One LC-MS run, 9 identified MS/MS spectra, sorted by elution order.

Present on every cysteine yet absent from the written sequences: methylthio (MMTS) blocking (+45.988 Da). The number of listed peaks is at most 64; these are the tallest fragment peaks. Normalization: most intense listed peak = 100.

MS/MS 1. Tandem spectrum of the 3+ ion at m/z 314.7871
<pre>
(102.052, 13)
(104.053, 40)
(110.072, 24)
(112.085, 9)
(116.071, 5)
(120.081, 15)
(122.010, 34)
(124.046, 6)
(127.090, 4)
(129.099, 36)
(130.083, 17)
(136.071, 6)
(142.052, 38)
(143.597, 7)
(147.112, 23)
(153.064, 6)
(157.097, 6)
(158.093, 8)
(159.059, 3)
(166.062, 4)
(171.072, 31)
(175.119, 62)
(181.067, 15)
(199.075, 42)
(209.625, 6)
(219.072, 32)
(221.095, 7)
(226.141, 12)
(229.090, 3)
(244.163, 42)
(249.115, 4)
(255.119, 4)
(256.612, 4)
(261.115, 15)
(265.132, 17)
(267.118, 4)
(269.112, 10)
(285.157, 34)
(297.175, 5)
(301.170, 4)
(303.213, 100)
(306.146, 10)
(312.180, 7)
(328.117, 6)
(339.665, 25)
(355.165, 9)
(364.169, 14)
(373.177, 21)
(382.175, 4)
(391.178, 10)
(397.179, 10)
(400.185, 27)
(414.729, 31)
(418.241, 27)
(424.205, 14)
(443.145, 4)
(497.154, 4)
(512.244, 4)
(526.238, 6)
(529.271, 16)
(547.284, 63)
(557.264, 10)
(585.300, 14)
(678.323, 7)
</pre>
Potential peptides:
  CDMEDKR | 0.99
Chemical formula: C34H59N11O14S3 | Mass error: -1.1 ppm | Backbone bonds with an ion: 6 of 6 | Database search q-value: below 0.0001
What each peak is: Imm-M (104.053); a1 (122.010); y2-NH3++ (143.597); y1-NH3 (158.093); y1 (175.119); y3++ (209.625); y2 (303.213); y5++ (339.665); y6++ (397.179); y3 (418.241); y4-H2O (529.271); y4 (547.284); y5 (678.323)

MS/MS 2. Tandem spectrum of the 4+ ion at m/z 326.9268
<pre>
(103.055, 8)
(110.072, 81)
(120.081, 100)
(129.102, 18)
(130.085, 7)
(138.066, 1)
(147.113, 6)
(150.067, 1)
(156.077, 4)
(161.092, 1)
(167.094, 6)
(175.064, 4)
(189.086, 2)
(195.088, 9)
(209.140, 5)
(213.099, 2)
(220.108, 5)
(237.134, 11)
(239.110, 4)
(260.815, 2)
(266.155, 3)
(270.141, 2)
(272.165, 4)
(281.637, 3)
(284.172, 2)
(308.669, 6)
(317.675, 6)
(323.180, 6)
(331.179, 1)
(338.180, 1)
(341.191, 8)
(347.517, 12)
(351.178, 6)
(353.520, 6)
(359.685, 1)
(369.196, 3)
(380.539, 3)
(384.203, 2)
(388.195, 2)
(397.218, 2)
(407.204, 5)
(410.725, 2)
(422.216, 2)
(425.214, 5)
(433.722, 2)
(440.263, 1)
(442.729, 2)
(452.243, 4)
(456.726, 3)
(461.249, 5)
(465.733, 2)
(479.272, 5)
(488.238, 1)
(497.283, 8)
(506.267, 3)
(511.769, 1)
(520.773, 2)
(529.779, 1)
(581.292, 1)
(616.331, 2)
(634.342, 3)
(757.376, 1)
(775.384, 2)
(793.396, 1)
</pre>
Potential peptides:
  FVHTSVHGVGHK | 0.99
Chemical formula: C59H89N19O15 | Mass error: -0.4 ppm | Backbone bonds with an ion: 9 of 11 | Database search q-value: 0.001
What each peak is: Imm-H (110.072); Imm-F (120.081); y1-H2O (129.102); y1-NH3 (130.085); y1 (147.113); int(TS-CO) (161.092); int(HG-CO) (167.094); int(TS) (189.086); int(HG) (195.088); int(VH-CO) (209.140); int(VH) (237.134); b7+++ (270.141); y2 (284.172); y6++ (317.675); int(VHT) (338.180); y3 (341.191); int(HGVG) (351.178); y10+++ (353.520); b3 (384.203); y8++ (410.725); int(VHTS) (425.214); y4 (440.263); y9-H2O++ (452.243); y9++ (461.249); y5 (497.283); y10-H2O++ (520.773); y10++ (529.779); y6 (634.342)

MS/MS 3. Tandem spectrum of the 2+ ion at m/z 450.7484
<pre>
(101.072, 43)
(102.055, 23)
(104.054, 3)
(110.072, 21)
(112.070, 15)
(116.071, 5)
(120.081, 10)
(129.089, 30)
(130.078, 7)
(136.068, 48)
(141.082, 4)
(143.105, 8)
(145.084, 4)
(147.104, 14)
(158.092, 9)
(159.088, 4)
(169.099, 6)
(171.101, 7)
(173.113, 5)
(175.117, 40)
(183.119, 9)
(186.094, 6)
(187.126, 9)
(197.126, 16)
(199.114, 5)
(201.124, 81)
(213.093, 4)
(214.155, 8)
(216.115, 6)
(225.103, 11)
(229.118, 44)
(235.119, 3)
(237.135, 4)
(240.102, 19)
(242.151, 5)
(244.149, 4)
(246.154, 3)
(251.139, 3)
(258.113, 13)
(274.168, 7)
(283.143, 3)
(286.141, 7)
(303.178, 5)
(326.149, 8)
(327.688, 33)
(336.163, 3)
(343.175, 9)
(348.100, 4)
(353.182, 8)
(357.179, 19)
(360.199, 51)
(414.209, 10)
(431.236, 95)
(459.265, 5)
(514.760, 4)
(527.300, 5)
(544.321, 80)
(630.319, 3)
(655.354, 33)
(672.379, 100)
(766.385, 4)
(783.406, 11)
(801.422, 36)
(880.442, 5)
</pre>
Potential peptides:
  VEQLAGQR | 0.99
Chemical formula: C37H65N13O13 | Mass error: -0.3 ppm | Backbone bonds with an ion: 7 of 7 | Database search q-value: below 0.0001
What each peak is: Imm-Q (101.072); Imm-E (102.055); y1-NH3 (158.092); y1 (175.117); a2 (201.124); int(QL-CO) (214.155); b2 (229.118); int(QL) (242.151); y2 (303.178); y3-NH3 (343.175); b3 (357.179); y3 (360.199); y4-NH3 (414.209); y4 (431.236); y5-NH3 (527.300); y5 (544.321); y6-NH3 (655.354); y6 (672.379); y7-H2O (783.406); y7 (801.422)

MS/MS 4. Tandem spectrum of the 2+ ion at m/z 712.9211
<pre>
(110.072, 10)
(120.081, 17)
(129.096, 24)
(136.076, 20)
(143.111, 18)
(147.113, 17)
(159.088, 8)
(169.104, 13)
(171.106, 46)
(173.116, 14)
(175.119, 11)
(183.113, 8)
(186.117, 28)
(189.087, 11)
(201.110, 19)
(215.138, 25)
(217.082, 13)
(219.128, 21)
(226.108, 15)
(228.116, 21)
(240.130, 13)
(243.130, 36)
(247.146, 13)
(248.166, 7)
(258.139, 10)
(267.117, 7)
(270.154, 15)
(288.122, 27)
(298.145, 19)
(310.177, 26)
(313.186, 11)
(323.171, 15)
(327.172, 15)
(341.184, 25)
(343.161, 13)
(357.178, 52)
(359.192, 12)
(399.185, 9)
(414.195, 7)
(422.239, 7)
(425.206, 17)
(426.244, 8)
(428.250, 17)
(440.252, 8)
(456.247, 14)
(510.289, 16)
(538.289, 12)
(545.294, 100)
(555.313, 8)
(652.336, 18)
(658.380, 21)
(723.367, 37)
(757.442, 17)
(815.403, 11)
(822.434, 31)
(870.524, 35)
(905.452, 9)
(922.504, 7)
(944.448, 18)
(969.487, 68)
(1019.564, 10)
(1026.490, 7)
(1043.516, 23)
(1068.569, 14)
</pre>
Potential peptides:
  IENVVLVIPAETK | 0.99
Chemical formula: C65H113N15O20 | Mass error: -0.7 ppm | Backbone bonds with an ion: 8 of 12 | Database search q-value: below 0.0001
What each peak is: y1 (147.113); a2 (215.138); b2 (243.130); int(NVV) (313.186); int(ENV) (343.161); b3 (357.178); y3-H2O (359.192); int(PAET) (399.185); a4 (428.250); b4 (456.247); b5-NH3 (538.289); y5 (545.294); b5 (555.313); y6 (658.380); y7 (757.442); y8 (870.524)
Looks chimeric with: LGSTVFVANLDYK, 2+, precursor 713.88. Ions: y2 (310.177); y3 (425.206); y6 (723.367); y7 (822.434); y9 (1068.569)

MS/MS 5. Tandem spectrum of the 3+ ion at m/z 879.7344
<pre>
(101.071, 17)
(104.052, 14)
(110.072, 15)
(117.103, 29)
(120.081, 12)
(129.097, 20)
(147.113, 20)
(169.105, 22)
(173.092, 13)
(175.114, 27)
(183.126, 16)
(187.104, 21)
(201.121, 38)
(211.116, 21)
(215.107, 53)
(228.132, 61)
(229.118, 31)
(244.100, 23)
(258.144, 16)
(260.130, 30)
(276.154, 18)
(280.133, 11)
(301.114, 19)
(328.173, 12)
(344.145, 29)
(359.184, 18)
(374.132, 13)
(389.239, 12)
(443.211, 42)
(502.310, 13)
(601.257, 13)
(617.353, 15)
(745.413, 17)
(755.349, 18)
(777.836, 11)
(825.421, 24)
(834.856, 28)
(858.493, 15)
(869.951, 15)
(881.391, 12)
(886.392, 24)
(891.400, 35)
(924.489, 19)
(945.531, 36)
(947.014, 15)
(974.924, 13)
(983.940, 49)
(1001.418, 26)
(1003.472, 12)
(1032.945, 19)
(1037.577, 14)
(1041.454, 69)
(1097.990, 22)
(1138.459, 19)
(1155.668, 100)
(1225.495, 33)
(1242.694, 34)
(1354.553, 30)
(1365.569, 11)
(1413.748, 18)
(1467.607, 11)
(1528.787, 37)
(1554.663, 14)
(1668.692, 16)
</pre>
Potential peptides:
  VDLDIDGQLNSLESHDMGYQTMR | 0.99
Chemical formula: C109H173N31O41S2 | Mass error: -1.2 ppm | Backbone bonds with an ion: 13 of 22 | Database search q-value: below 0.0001
What each peak is: Imm-Q (101.071); Imm-M (104.052); Imm-H (110.072); b2 (215.107); int(DGQ) (301.114); int(DLD) (344.145); b4 (443.211); y6 (755.349); y13++ (777.836); y14++ (834.856); y7 (886.392); y15++ (891.400); y17-H2O++ (974.924); y17++ (983.940); y8 (1001.418); y18-NH3++ (1032.945); y18++ (1041.454); y19++ (1097.990); y9 (1138.459); y10 (1225.495); y11 (1354.553); y13 (1554.663); y14 (1668.692)
Looks chimeric with: VQDGNSPLSLQDLIEK, 2+, precursor 878.46. Ions: y1 (147.113); b2 (228.132); y2 (276.154); y3 (389.239); b6 (601.257); y5 (617.353); y7 (858.493); y11 (1242.694); y13 (1413.748); y14 (1528.787)

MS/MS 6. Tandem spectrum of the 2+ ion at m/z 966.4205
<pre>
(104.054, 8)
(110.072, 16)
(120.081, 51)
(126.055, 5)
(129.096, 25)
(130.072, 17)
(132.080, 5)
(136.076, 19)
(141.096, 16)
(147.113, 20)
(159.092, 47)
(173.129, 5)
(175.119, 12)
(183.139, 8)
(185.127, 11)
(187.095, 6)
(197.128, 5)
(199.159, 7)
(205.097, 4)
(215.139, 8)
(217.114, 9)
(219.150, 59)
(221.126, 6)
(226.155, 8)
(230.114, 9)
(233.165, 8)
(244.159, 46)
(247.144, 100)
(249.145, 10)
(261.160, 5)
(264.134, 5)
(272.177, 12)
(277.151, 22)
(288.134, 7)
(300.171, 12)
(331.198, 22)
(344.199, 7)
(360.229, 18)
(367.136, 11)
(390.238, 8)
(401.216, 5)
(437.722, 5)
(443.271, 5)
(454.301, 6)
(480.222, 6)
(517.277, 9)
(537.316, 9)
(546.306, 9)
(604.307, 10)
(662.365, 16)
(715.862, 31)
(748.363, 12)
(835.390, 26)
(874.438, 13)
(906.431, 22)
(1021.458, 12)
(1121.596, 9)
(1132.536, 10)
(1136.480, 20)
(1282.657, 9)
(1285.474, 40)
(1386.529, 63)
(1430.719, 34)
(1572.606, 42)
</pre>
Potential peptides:
  VFIWTCDDASGSSWSPK | 0.99
Chemical formula: C86H122N20O27S2 | Mass error: +1.8 ppm | Backbone bonds with an ion: 13 of 16 | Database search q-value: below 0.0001
What each peak is: Imm-F (120.081); y1 (147.113); Imm-W (159.092); a2 (219.150); y2-H2O (226.155); int(FI-CO) (233.165); b2 (247.144); int(FI) (261.160); int(IW-CO) (272.177); int(WT) (288.134); int(IW) (300.171); y3 (331.198); b3 (360.229); int(IWT) (401.216); y4 (517.277); b4 (546.306); y5 (604.307); y7 (748.363); y8 (835.390); y9 (906.431); y10 (1021.458); y11 (1136.480); y12 (1285.474); y13 (1386.529); y14 (1572.606)

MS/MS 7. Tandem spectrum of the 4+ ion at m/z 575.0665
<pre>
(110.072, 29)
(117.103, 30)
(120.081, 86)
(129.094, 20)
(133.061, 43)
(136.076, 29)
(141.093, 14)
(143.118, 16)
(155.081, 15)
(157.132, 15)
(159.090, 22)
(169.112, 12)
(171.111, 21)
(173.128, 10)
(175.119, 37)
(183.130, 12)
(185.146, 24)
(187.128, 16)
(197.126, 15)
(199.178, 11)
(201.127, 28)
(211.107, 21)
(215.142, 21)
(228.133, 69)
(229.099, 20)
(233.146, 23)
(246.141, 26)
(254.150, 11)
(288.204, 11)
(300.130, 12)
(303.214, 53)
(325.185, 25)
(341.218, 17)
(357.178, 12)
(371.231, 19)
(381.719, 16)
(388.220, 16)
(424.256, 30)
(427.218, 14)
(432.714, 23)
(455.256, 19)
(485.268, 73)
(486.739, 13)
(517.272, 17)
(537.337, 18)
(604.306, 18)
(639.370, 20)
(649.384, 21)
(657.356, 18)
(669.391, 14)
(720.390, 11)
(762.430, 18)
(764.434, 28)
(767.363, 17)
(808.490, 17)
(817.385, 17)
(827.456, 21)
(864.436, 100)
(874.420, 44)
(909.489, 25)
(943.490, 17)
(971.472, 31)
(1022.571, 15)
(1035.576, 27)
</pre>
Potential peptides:
  VQIAPPGFHIIFLPYADDKR | 0.90
Chemical formula: C110H165N27O27 | Mass error: +0.0 ppm | Backbone bonds with an ion: 8 of 19 | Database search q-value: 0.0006
What each peak is: Imm-H (110.072); Imm-F (120.081); Imm-Y (136.076); y1 (175.119); b2-NH3 (211.107); b2 (228.133); y2 (303.214); b3 (341.218); y7++ (432.714); y5 (604.306); y6 (767.363); y7 (864.436); y16++ (943.490); y18++ (1035.576)

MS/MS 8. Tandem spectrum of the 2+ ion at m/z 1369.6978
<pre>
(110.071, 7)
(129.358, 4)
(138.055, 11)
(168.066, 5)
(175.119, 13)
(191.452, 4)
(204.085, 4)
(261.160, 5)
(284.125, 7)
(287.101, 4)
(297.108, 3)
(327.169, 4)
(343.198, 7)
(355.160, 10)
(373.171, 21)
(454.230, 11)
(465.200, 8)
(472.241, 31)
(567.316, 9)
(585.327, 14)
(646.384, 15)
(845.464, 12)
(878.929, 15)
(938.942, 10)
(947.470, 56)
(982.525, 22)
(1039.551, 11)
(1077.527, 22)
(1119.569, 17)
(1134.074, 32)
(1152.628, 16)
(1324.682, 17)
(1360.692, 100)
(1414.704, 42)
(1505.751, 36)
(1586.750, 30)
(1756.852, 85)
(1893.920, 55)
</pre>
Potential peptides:
  ETAAVIFLHGLGDTGHSWAEALSSIR | 0.90
Chemical formula: C122H188N34O38 | Mass error: -0.5 ppm | Backbone bonds with an ion: 11 of 25 | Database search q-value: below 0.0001
What each peak is: Imm-H (110.071); y1 (175.119); int(IF) (261.160); b3-H2O (284.125); int(TAAV) (343.198); b4-H2O (355.160); b4 (373.171); b5-H2O (454.230); b5 (472.241); b6-H2O (567.316); b6 (585.327); y6 (646.384); b8 (845.464); y17++ (878.929); y18-NH3++ (938.942); y18++ (947.470); b9 (982.525); b10 (1039.551); y20++ (1077.527); y10 (1119.569); y21++ (1134.074); b11 (1152.628); b13 (1324.682); p-H2O++ (1360.692); y13 (1414.704); y15 (1586.750); y17 (1756.852); y18 (1893.920)

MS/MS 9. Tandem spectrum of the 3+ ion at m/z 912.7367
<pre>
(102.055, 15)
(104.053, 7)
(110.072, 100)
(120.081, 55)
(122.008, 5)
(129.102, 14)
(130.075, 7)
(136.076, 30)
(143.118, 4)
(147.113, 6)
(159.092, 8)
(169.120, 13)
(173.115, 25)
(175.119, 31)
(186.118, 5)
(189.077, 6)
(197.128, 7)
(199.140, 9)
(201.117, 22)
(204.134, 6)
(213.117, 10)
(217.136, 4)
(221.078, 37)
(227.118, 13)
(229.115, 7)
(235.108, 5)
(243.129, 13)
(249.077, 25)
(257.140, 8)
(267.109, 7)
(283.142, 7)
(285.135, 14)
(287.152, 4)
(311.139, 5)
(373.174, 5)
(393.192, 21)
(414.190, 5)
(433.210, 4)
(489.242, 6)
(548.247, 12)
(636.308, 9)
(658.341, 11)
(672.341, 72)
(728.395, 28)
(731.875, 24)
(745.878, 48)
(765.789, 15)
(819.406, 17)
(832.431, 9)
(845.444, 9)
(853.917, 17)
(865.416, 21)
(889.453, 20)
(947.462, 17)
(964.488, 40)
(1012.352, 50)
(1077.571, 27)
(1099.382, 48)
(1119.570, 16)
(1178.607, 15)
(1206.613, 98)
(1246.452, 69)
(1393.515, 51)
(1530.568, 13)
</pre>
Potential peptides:
  FREDGFLVLEHFFSPEECDSMR | 0.99
Chemical formula: C121H174N30O37S3 | Mass error: +2.4 ppm | Backbone bonds with an ion: 11 of 21 | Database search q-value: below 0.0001
What each peak is: Imm-E (102.055); Imm-M (104.053); Imm-H (110.072); Imm-F (120.081); y1 (175.119); int(FS) (235.108); int(HF-CO) (257.140); int(EH) (267.109); int(HF) (285.135); b2-NH3 (287.152); y3 (393.192); b7++ (433.210); b4 (548.247); b11++ (672.341); b12++ (745.878); y12++ (765.789); b13++ (819.406); b14-H2O++ (853.917); b7 (865.416); b8-NH3 (947.462); b8 (964.488); y8 (1012.352); b9 (1077.571); y9 (1099.382); b10 (1206.613); y10 (1246.452); y11 (1393.515); y12 (1530.568)

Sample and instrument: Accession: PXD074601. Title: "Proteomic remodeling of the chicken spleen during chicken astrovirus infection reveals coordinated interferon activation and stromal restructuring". Derived from Gallus gallus. Spleen homogenized in SDS buffer, FASP digestion with trypsin/LysC after TCEP reduction and MMTS alkylation; nanoAcquity UPLC RP-18 160 min gradient, Q Exactive, data-dependent top-12 MS/MS, label-free quantification. Conditions of this sample: strain: specific-pathogen-free White Leghorn; material: spleen; time: 4 days post-infection. For digestion, trypsin was used. Note that the instrument was Q Exactive.